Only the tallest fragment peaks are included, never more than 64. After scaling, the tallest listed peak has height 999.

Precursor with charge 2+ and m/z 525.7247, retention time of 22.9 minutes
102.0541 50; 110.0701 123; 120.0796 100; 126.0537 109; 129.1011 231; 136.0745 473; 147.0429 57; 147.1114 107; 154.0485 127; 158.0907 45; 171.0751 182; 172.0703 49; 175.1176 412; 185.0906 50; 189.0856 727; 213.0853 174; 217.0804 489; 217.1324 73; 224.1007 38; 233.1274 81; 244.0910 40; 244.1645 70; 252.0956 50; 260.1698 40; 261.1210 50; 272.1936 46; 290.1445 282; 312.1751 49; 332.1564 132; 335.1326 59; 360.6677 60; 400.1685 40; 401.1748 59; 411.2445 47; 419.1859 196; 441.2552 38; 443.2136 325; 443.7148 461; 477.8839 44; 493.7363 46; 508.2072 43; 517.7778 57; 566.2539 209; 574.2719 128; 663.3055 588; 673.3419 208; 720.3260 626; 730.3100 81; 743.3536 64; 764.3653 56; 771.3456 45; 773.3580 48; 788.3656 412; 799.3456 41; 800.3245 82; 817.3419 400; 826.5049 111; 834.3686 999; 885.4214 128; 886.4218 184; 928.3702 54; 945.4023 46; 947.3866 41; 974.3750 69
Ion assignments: 102.0541 -> imm. E, 120.0796 -> imm. F, 158.0907 -> y1-NH3, 172.0703 -> int NG, 175.1176 -> y1, 189.0856 -> a2, 217.0804 -> b2, 244.0910 -> int EN, 290.1445 -> y2, 332.1564 -> y5²⁺, 360.6677 -> y6²⁺, 401.1748 -> y3-H2O, 419.1859 -> y3, 566.2539 -> y4, 663.3055 -> y5, 720.3260 -> y6, 817.3419 -> y7-NH3, 834.3686 -> y7, 945.4023 -> y8-H2O
Candidate sequences:
- SENGPFEDR | 99%
Chemical formula: C43H63N13O18 | Theoretical neutral mass: 1049.4414 Da | Precursor mass error: -6.2 ppm | Matched intensity: 52% | Bonds covered: 7 of 8 | Order not fixed by the main ion series: S1-E2

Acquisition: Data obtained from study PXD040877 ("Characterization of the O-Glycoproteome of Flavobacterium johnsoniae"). Source species: Flavobacterium johnsoniae UW101. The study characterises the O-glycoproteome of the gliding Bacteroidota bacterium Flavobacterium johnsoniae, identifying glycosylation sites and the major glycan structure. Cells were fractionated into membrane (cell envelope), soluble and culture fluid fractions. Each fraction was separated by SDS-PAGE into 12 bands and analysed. Recorded for this sample: strain: UW101; material: soluble fraction; extract: SDS-PAGE gel bands, trypsin digest. Digested with trypsin. The experiment used Orbitrap Fusion Lumos as its mass spectrometer.